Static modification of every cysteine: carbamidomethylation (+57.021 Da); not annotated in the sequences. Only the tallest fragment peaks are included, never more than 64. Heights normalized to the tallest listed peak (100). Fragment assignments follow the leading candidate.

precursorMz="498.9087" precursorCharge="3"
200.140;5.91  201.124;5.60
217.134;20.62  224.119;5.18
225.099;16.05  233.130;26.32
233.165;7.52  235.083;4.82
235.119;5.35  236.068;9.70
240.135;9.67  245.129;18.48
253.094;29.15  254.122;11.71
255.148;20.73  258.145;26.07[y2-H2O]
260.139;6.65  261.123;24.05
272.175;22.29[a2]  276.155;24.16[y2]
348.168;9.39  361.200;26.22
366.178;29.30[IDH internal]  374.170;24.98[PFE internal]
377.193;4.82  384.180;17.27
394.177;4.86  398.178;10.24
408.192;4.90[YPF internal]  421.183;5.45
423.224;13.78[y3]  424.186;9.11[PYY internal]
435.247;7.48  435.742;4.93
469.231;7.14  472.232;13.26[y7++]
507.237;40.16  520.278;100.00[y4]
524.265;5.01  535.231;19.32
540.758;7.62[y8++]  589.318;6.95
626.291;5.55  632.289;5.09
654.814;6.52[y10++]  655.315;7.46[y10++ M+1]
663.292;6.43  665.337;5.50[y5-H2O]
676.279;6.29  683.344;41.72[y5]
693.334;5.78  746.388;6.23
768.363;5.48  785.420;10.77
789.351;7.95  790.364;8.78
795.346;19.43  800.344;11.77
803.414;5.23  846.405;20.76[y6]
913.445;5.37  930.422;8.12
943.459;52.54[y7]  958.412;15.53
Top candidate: WIDHPYYPFEK
Match confidence: 0.99
Formula: C75H95N15O18 | Error: +4.2 ppm | Share of listed intensity explained: 44% | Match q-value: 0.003 | From protein: Aldo-keto reductase AKR2E4-like (LOC113514035, A0ABM3N0R4) | Taxon: Galleria mellonella | Measured neutral mass: 1493.704 Da | Order taken from the database: I2-D3, E10-K11

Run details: Taxon: Galleria mellonella. Saliva diluted in Tris-Cl/NaCl/DTT/glycerol buffer; tryptic peptides separated on Easy-nLC 1000 with PepMap C18 (15 cm), 60 min gradient; Q Exactive HF, data-dependent top-15 HCD, positive mode; Sequest/Proteome Discoverer search. The sample: material: saliva; time: larva; medium: beeswax. Protease for the digest: trypsin. Spectra were acquired on Q Exactive HF.